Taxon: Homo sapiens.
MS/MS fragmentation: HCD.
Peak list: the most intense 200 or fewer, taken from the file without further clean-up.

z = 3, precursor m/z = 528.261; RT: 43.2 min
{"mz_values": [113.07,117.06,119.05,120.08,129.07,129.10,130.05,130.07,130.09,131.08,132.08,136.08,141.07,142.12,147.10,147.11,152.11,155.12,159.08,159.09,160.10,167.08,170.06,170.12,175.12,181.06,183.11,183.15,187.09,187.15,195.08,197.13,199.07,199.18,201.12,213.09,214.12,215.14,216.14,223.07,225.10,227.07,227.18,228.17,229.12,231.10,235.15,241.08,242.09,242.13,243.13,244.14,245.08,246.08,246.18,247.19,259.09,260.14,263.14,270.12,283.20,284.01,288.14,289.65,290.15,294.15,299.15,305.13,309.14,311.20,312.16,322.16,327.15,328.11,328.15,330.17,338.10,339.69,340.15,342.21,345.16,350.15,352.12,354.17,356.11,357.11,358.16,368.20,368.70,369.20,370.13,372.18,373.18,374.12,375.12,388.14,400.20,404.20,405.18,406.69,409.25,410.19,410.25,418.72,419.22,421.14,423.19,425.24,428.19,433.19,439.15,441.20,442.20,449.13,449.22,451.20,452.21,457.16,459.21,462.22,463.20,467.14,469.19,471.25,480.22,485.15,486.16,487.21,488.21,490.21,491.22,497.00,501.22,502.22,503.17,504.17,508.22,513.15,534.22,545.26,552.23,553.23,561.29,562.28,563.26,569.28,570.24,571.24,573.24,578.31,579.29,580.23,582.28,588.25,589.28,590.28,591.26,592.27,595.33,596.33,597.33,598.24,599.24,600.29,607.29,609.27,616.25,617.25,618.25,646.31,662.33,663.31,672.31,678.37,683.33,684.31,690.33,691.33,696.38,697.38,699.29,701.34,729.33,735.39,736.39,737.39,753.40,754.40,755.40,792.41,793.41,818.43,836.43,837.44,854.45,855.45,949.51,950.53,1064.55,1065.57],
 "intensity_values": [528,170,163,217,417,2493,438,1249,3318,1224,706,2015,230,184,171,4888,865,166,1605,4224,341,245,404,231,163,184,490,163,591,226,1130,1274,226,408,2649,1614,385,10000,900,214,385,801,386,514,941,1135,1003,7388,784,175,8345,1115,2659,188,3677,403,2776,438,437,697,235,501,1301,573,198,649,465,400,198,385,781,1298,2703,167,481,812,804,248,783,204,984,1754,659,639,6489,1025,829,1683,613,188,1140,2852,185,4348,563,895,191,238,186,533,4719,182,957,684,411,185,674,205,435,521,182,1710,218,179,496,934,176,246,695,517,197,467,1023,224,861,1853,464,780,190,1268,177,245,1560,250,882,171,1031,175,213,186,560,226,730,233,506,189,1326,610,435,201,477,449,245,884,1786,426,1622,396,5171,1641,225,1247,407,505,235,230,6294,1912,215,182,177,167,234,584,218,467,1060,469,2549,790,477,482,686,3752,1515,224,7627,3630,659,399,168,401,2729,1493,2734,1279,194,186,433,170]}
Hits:
1. LEEEDITGTWYVK (very strong, 99%)
Mods: none | Formula: C72H107N15O25 | Matched intensity: 77% | Cleavages seen: 11 of 12 | Observed mass: 1581.761 Da | Order not shown by the fragments: L1-E2
Identified fragments: y1-H2O at 129.10, y1-NH3 at 130.09, internal TG-CO at 131.08, imm(Y) at 136.08, internal TG-H2O at 141.07, y1 at 147.11, internal TG at 159.08, imm(W) at 159.09, imm(W) iso1 at 160.10, internal DI-CO at 201.12, a2 at 215.14, a2 iso1 at 216.14, internal ED-H2O at 227.07, y2-H2O at 228.17, internal DI at 229.12, internal EE-CO at 231.10, internal YV-CO at 235.15, internal EE-H2O at 241.08, internal EE-H2O iso1 at 242.09, b2 at 243.13, b2 iso1 at 244.14, internal ED at 245.08, internal ED iso1 at 246.08, y2 at 246.18, y2 iso1 at 247.19, internal EE at 259.09, internal TW-CO at 260.14, internal YV at 263.14, internal TW-H2O at 270.12, internal TW at 288.14, y4-NH3 2+ at 289.65, internal DIT-H2O at 312.16, internal WY-CO at 322.16, internal GTW-H2O at 327.15, internal GTW-H2O iso1 at 328.15, internal DIT at 330.17, y5-H2O 2+ at 339.69, internal EDI-H2O at 340.15, internal GTW at 345.16, internal WY at 350.15, b3-H2O at 354.17, internal EED-H2O at 356.11, internal EED-H2O iso1 at 357.11, internal EDI at 358.16, y6-H2O 2+ at 368.20, y6-H2O 2+ iso1 at 368.70, y6-H2O 2+ iso2 at 369.20, internal EEE-H2O at 370.13, b3 at 372.18, b3 iso1 at 373.18, internal EED at 374.12, internal EED iso1 at 375.12, internal EEE at 388.14, y3 at 409.25, y3 iso1 at 410.25, y7-H2O 2+ at 418.72, y7-H2O 2+ iso1 at 419.22, internal TWY-H2O at 433.19, internal WYV at 449.22, internal TWY at 451.20, internal EDIT at 459.21, internal EEDI at 487.21, internal EEDI iso1 at 488.21, b4 at 501.22, b4 iso1 at 502.22, internal EEED at 503.17, internal EEED iso1 at 504.17, internal GTWY at 508.22, y4-NH3 at 578.31, a5 at 588.25, y4 at 595.33, y4 iso1 at 596.33, y4 iso2 at 597.33, b5-H2O at 598.24, b5-H2O iso1 at 599.24, b5 at 616.25, b5 iso1 at 617.25, b5 iso2 at 618.25, y5-H2O at 678.37, y5 at 696.38, y5 iso1 at 697.38, a6 at 701.34, b6 at 729.33, y6-H2O at 735.39, y6-H2O iso1 at 736.39, y6-H2O iso2 at 737.39, y6 at 753.40, y6 iso1 at 754.40, y6 iso2 at 755.40, y7-H2O at 836.43, y7-H2O iso1 at 837.44, y7 at 854.45, y7 iso1 at 855.45, y8-H2O at 949.51, y9-H2O at 1064.55